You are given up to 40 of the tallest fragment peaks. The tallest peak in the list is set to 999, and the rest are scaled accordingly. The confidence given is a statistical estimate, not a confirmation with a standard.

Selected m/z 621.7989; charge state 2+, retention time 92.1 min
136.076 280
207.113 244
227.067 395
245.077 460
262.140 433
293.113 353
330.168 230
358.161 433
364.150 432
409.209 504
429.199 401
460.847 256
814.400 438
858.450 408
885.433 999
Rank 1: (fo)-SELAYEIFDK
How sure: 0.90
Also possible: none
Elemental formula: C57H83N11O20; Precursor error: +1.3 ppm; Protein: Myomesin 2 (Myom2, Q14BI5); Order taken from the database: S1-E2, Y5-I7, D9-K10
Explained peaks: 885.433 (y7), 409.209 (y3), 245.077 (b2), 814.400 (y6), 262.140 (y2), 358.161 (b3), 364.150 (AYE internal), 429.199 (b4), 227.067 (b2-H2O), 293.113 (YE internal), 136.076 (Imm-Y), 330.168 (a3)

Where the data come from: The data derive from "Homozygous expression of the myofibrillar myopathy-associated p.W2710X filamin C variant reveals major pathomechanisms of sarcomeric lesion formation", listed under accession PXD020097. Sampled organism(s): Mus musculus. The sample: material: soleus muscle fiber sarcoplasm, laser-microdissected; extract: tryptic digest. Enzyme: trypsin. Instrument used: Q Exactive.